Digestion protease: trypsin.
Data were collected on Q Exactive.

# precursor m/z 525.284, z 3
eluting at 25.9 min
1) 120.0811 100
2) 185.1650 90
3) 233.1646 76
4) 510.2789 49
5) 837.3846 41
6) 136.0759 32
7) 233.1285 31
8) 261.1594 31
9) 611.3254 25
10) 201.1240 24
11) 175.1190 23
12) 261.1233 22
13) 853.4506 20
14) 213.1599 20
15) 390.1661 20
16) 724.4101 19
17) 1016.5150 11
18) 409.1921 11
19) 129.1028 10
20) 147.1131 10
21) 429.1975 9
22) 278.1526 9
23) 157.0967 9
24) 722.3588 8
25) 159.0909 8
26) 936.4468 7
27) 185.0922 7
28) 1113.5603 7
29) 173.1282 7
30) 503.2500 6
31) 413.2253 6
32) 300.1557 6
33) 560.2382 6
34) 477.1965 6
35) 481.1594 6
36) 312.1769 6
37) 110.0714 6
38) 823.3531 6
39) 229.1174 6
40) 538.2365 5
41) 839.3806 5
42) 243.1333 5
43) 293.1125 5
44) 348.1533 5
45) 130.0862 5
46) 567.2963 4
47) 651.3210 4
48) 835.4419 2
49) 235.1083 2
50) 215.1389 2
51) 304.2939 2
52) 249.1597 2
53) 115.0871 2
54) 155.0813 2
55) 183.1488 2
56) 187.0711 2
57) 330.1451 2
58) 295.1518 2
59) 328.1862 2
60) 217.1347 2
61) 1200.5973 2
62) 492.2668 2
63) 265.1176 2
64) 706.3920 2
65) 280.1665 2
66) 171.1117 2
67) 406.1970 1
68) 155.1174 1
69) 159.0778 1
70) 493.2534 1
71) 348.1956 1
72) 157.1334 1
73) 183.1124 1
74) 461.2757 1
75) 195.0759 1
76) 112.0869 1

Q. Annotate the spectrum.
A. 175.1190: y1+, 312.1769: y2+, 413.2253: y3+, 510.2789: y4+, 611.3254: y5+, 724.4101: y6+, 853.4506: y7+, 1016.5150: y8+, 1113.5603: y9+, 1200.5973: y10+, 261.1594: b2+, 461.2757: b4+, 295.1518: y2-NH3+, 492.2668: y4-H2O+, 493.2534: y4-NH3+, 706.3920: y6-H2O+, 835.4419: y7-H2O+, 233.1646: a2+, 157.0967: int(SP-CO), 173.1282: int(LS-CO), 183.1124: int(LS-H2O), 185.0922: int(SP), 201.1240: int(LS), 215.1389: int(LT), 233.1285: int(PY-CO), 243.1333: int(EL), 261.1233: int(PY), 265.1176: int(YE-CO), 293.1125: int(YE), 300.1557: int(TPT), 330.1451: int(SPY-H2O), 348.1533: int(SPY), 390.1661: int(PYE), 406.1970: int(YEL), 477.1965: int(SPYE), 503.2500: int(PYEL), 110.0714: imm. H, 112.0869: imm. R-NH3, 120.0811: imm. F, 136.0759: imm. Y

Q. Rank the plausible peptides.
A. {"LFLSPYELTPTHR": "99%"}